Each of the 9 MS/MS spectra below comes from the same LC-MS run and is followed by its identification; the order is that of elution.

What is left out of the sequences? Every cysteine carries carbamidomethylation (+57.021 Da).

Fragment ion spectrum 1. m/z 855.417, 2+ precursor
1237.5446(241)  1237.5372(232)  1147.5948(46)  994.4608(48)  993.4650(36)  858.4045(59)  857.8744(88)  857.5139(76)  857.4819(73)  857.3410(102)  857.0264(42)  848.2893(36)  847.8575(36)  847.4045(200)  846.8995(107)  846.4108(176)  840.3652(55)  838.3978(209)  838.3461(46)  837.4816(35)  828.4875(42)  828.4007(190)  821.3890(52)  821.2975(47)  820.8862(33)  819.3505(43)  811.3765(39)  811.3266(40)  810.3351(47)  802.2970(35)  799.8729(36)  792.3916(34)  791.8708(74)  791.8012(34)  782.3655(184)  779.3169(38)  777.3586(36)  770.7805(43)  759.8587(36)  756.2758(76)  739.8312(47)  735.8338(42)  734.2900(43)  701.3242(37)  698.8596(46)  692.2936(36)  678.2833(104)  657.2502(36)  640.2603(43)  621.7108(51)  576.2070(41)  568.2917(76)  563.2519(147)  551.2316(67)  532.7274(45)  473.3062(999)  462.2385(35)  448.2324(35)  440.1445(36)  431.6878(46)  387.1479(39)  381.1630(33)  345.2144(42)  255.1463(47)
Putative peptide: RYQDDTTIEDPKTK
Probability: 0.99
Precursor neutral mass: 1708.819 Da | Order not fixed by the main ion series: Y2-Q3, T7-I8, E9-D10, P11-T13
Peak annotations:
431.6878: b7-H2O²⁺
448.2324: b3
473.3062: y4
563.2519: b4
678.2833: b5
777.3586: y13²⁺
779.3169: b6
782.3655: b13²⁺
846.4108: precursor-H2O²⁺
846.8995: precursor-NH3²⁺
847.4045: precursor-NH3²⁺ 13C
993.4650: b8
1147.5948: y10
1237.5372: b10

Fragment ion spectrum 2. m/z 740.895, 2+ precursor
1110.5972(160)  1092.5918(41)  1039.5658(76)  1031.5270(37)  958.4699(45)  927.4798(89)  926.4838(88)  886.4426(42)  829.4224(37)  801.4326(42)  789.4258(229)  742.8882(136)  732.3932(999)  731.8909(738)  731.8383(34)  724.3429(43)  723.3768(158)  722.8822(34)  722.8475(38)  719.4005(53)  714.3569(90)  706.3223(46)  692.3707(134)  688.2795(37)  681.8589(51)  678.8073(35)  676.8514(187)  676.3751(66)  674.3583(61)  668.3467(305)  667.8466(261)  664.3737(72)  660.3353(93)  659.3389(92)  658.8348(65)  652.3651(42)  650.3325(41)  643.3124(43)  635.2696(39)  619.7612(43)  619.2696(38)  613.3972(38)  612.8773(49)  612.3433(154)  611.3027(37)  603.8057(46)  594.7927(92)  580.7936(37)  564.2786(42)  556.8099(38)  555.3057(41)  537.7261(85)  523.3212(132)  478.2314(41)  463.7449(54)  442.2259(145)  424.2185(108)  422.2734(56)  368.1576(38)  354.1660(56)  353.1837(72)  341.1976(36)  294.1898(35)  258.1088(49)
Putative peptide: EQLALHHETFKK
Probability: 0.99
Precursor neutral mass: 1479.775 Da | Order not fixed by the main ion series: none
Peak annotations:
258.1088: b2
353.1837: b3-H2O
354.1660: b3-NH3
368.1576: internal-HET
422.2734: y3
424.2185: b4-H2O
442.2259: b4
463.7449: y7²⁺
523.3212: y4
555.3057: b5
594.7927: b10-H2O²⁺
603.8057: b10²⁺
612.3433: y10²⁺
652.3651: y5
658.8348: b11-H2O²⁺
659.3389: b11-NH3²⁺
664.3737: a6
667.8466: b11²⁺
668.3467: b11²⁺ 13C
674.3583: b6-H2O
676.3751: y11²⁺
692.3707: b6
731.8909: precursor-H2O²⁺
732.3932: precursor-NH3²⁺
789.4258: y6
801.4326: a7
829.4224: b7
926.4838: y7
927.4798: y7 13C
958.4699: b8
1039.5658: y8
1092.5918: y9-H2O
1110.5972: y9

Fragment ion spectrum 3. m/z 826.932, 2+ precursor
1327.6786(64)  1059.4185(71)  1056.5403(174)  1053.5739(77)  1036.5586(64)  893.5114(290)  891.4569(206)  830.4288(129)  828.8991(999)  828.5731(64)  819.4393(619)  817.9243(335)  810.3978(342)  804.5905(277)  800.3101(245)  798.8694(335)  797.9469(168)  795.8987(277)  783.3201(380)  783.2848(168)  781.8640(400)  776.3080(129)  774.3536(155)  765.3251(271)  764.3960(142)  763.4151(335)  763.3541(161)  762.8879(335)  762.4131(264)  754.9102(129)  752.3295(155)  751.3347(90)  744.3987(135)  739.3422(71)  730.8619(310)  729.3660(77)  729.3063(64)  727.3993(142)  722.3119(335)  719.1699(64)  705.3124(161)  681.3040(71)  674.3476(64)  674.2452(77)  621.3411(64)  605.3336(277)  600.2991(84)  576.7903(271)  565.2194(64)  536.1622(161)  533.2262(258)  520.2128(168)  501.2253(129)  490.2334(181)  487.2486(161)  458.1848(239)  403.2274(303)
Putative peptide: AEKDGVYKPYVQQK
Probability: 0.90
Precursor neutral mass: 1651.849 Da | Order not fixed by the main ion series: A1-D4, P9-V11, Q12-K14
Peak annotations:
403.2274: y3
501.2253: b5
600.2991: b6
605.3336: y10²⁺
762.4131: y6
763.3541: b7
817.9243: precursor-H2O²⁺
891.4569: b8
1036.5586: y8-NH3
1053.5739: y8

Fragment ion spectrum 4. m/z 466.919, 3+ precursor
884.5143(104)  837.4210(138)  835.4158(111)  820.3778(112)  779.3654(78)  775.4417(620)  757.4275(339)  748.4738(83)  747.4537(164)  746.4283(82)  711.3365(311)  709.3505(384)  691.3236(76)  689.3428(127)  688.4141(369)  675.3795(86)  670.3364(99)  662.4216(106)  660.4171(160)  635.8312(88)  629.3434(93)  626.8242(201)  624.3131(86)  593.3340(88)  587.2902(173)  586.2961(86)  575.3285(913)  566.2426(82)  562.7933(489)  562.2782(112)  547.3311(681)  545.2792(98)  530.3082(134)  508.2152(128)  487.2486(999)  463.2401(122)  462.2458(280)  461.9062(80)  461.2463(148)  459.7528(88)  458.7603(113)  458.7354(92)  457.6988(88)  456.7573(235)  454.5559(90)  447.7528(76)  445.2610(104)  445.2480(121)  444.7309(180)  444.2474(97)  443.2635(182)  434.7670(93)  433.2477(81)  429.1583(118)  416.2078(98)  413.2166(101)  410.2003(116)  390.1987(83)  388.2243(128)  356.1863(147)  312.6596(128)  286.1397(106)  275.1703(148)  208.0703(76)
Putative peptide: RTFGIISHPDAGK
Probability: 0.99
Precursor neutral mass: 1397.735 Da | Order not fixed by the main ion series: R1-G4, A11-G12
Peak annotations:
275.1703: y3
312.6596: y6²⁺
388.2243: b7²⁺
390.1987: y4
447.7528: b8-H2O²⁺
456.7573: b8²⁺
461.2463: precursor-NH3³⁺
462.2458: b4
487.2486: y5
547.3311: a5
562.7933: b10²⁺
575.3285: b5
624.3131: y6
626.8242: b12²⁺
660.4171: a6
688.4141: b6
711.3365: y7
747.4537: a7
757.4275: b7-H2O
775.4417: b7

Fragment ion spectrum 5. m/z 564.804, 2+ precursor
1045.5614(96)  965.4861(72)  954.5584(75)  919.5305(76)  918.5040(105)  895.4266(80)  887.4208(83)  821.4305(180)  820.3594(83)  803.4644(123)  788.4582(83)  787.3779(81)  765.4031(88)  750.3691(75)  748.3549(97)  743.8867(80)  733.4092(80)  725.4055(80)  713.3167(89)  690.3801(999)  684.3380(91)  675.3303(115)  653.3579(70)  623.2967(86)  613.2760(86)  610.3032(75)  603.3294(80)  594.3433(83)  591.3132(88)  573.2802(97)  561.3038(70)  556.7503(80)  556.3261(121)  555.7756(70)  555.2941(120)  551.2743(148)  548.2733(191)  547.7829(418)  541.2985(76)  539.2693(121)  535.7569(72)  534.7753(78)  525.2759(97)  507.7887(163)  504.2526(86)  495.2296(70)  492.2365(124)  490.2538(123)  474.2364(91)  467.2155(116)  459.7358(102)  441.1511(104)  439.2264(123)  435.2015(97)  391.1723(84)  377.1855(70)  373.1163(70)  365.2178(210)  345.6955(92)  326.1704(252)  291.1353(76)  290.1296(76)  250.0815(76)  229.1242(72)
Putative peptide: NPNLPLDFAK
Probability: 0.90
Precursor neutral mass: 1127.593 Da | Order not fixed by the main ion series: P2-N3, P5-D7, F8-K10
Peak annotations:
326.1704: internal-PLD
345.6955: y6²⁺
365.2178: y3
439.2264: b4
507.7887: y9²⁺
690.3801: y6
803.4644: y7
965.4861: b9-NH3

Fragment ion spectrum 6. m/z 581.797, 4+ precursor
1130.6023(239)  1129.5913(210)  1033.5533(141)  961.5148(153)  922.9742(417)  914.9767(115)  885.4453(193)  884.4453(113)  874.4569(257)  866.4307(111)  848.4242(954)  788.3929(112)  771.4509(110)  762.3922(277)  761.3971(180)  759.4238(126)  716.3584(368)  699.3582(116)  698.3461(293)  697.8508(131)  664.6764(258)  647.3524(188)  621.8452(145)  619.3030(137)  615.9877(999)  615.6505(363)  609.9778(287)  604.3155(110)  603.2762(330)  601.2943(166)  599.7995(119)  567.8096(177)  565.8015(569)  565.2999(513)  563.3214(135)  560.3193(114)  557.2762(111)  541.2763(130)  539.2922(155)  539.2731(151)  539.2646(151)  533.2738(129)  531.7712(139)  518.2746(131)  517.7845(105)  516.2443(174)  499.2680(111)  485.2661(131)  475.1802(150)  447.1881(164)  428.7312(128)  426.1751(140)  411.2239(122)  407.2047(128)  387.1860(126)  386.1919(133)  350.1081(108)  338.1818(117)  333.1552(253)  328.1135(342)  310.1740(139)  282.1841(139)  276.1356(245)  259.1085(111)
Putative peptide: FQGFPDDFKLPAISNSHLYK
Probability: 0.99
Precursor neutral mass: 2323.159 Da | Order not fixed by the main ion series: F1-Q2, F8-K9, P11-A12, H17-L18, Y19-K20
Peak annotations:
259.1085: b2-NH3
276.1356: b2
310.1740: y2
328.1135: internal-PDD
333.1552: b3
338.1818: internal-SHL
426.1751: internal-SNSH
475.1802: internal-FPDD
560.3193: y4
565.2999: y10²⁺
565.8015: y10²⁺ 13C
603.2762: internal-PDDFK
615.6505: y16³⁺
621.8452: y11²⁺
647.3524: y5
664.6764: y17³⁺
716.3584: internal-PDDFKL
759.4238: y13²⁺
761.3971: y6
848.4242: y7
874.4569: y15²⁺
922.9742: y16²⁺
961.5148: y8
1129.5913: y10
1130.6023: y10 13C

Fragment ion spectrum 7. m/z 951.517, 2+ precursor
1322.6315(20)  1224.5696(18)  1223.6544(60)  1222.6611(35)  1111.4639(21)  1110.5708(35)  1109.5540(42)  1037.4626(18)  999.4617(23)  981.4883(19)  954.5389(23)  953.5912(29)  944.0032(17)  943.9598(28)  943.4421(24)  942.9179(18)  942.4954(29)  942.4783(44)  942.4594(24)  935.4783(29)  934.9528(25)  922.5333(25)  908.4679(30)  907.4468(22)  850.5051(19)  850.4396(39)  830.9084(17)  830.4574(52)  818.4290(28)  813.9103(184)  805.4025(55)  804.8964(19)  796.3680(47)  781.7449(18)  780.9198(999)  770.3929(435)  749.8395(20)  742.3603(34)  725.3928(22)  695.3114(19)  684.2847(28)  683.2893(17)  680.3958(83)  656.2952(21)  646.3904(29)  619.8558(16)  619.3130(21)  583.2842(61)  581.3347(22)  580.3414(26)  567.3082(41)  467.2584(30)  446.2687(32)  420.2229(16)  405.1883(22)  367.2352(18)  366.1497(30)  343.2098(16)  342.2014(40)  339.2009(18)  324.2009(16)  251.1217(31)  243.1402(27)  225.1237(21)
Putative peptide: ELVPQIGAIYGDSITVAR
Probability: 0.90
Precursor neutral mass: 1901.019 Da | Order not fixed by the main ion series: E1-L2, P4-Q5, G7-I9, G11-D12, S13-I14, T15-R18
Peak annotations:
225.1237: b2-H2O
339.2009: internal-PQI
342.2014: b3
446.2687: y4
467.2584: internal-PQIGA
567.3082: b5
580.3414: internal-PQIGAI
646.3904: y6
680.3958: b6
780.9198: y15²⁺
818.4290: y8
830.4574: y16²⁺
981.4883: y9
1222.6611: y12

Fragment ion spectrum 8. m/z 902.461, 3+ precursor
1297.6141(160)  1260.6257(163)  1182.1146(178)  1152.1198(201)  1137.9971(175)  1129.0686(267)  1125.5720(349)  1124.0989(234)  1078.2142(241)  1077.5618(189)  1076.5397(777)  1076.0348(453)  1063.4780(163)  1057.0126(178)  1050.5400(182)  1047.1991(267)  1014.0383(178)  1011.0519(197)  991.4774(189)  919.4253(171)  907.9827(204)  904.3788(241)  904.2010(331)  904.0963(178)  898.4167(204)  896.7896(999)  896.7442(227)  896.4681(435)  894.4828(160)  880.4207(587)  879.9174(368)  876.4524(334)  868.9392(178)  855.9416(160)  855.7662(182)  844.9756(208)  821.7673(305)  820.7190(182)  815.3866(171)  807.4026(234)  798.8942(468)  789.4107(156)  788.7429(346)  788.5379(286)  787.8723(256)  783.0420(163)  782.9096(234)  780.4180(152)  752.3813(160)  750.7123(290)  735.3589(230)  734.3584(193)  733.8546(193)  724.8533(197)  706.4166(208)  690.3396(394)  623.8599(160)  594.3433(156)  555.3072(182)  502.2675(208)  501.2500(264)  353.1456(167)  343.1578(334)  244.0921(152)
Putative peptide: ENVIVDVDKETHSYEGALISAFLR
Probability: 0.90
Precursor neutral mass: 2704.361 Da | Order not fixed by the main ion series: E1-N2, D6-E10, T11-H12, G16-L18, S20-R24
Peak annotations:
244.0921: b2
343.1578: b3
555.3072: b5
690.3396: b12²⁺
706.4166: y6
724.8533: b13-H2O²⁺
733.8546: b13²⁺
734.3584: b13²⁺ 13C
752.3813: b7-NH3
782.9096: y14²⁺
815.3866: b14²⁺
879.9174: b15²⁺
880.4207: b15²⁺ 13C
896.4681: precursor-H2O³⁺
896.7896: precursor-NH3³⁺
991.4774: b18-H2O²⁺
1057.0126: b19²⁺
1076.0348: y19²⁺
1076.5397: y19²⁺ 13C
1125.5720: y20²⁺
1182.1146: y21²⁺

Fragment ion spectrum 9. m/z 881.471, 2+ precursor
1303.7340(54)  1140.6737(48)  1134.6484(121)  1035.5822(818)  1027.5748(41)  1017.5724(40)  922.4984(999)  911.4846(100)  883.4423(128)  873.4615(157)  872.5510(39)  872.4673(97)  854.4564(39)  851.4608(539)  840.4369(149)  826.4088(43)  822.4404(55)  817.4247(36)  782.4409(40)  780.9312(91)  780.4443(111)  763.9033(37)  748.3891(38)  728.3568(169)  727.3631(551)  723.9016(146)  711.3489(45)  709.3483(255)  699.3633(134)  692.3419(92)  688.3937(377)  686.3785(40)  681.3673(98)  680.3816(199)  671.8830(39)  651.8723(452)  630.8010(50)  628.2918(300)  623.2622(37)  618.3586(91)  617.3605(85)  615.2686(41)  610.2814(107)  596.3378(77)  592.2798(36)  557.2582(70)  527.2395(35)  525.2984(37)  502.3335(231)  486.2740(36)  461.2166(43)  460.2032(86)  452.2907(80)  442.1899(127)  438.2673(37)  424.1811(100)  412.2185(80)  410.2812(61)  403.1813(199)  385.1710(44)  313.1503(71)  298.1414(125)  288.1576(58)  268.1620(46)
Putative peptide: DSLSGPAVIAYADTLIR
Probability: 0.99
Precursor neutral mass: 1760.927 Da | Order not fixed by the main ion series: D1-S2, T14-R17
Peak annotations:
288.1576: a3
298.1414: b3-H2O
313.1503: internal-SGPA
385.1710: b4-H2O
403.1813: b4
442.1899: b5-H2O
460.2032: b5
502.3335: y4
557.2582: b6
610.2814: b7-H2O
617.3605: y5
628.2918: b7
651.8723: y12²⁺
680.3816: y13²⁺
688.3937: y6
699.3633: a8
709.3483: b8-H2O
723.9016: y14²⁺
727.3631: b8
780.4443: y15²⁺
822.4404: b9-H2O
840.4369: b9
851.4608: y7
872.4673: precursor-H2O²⁺
911.4846: b10
922.4984: y8
1017.5724: y9-H2O
1035.5822: y9
1134.6484: y10

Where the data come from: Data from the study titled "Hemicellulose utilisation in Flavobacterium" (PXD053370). This sample is of Flavobacterium sp. F52 origin. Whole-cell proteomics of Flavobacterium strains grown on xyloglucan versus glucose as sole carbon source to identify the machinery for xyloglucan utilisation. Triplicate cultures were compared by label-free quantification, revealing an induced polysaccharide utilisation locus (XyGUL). Recorded for this sample: strain: DSM2064 (UW101); material: whole cells; medium: minimal A medium with xyloglucan. The digestion used trypsin. The mass spectrometer was Orbitrap Fusion.